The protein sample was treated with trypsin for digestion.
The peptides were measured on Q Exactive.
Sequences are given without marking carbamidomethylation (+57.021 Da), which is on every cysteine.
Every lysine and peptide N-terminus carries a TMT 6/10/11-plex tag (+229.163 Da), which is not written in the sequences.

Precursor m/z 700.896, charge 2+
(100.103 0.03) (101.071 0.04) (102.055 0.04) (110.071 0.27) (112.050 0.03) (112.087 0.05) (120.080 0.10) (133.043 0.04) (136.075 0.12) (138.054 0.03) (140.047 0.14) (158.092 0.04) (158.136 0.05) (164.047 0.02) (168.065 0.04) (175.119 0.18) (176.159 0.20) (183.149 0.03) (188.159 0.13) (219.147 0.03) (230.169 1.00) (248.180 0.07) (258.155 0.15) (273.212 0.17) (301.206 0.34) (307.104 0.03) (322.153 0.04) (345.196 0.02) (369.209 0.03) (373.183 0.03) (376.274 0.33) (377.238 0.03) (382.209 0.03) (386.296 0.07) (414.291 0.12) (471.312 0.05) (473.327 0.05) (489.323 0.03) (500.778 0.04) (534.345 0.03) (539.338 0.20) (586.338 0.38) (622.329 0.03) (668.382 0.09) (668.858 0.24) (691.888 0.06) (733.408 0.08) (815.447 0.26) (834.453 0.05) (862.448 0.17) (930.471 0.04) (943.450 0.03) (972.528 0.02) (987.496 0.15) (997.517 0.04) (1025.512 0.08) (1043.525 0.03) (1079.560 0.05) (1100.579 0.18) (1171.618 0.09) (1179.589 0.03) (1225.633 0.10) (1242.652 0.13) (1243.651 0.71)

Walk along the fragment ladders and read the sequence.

Precursor m/z = 700.896, charge = 2+, neutral mass = 1399.777 Da.

y series, reading in from the C-terminus, initial value water plus a proton (19.018):
y1 376.274: +357.256 = K(+229.16)
y2 539.338: +163.064 = Y
y3 668.382: +129.044 = E
y4 815.447: +147.065 = F
y5 930.471: +115.024 = D
y6 987.496: +57.025 = G
y7 1100.579: +113.083 = L/I
Delta (MH+ - last y): 300.21 = A with the terminal +229.16

b series, read from the N-terminus, beginning at a proton (1.007):
b1 301.206: +300.199 = A with the terminal +229.16
b2 414.291: +113.085 = L/I
b3 471.312: +57.021 = G
b4 586.338: +115.026 = D
b5 733.408: +147.070 = F
b6 862.448: +129.040 = E
b7 1025.512: +163.064 = Y
From the final b ion to the whole peptide (MH+ minus water): 357.26 = K(+229.16)

The assignment is ALGDFEYK, and calculation gives its mass as 1399.775 Da. The steps do not tell L from I, so the letters chosen there are not shown by the ladders.

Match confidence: 0.99
Peak annotations: 376.274 [y1], 539.338 [y2], 668.382 [y3], 815.447 [y4], 930.471 [y5], 987.496 [y6], 1100.579 [y7], 301.206 [b1], 414.291 [b2], 471.312 [b3], 586.338 [b4], 733.408 [b5], 862.448 [b6], 1025.512 [b7], 273.212 [a1], 386.296 [a2], 834.453 [a6], 997.517 [a7], 691.888 [precursor-H2O++], 102.055 [imm(E)], 120.080 [imm(F)], 136.075 [imm(Y)], 230.169 [whole tag]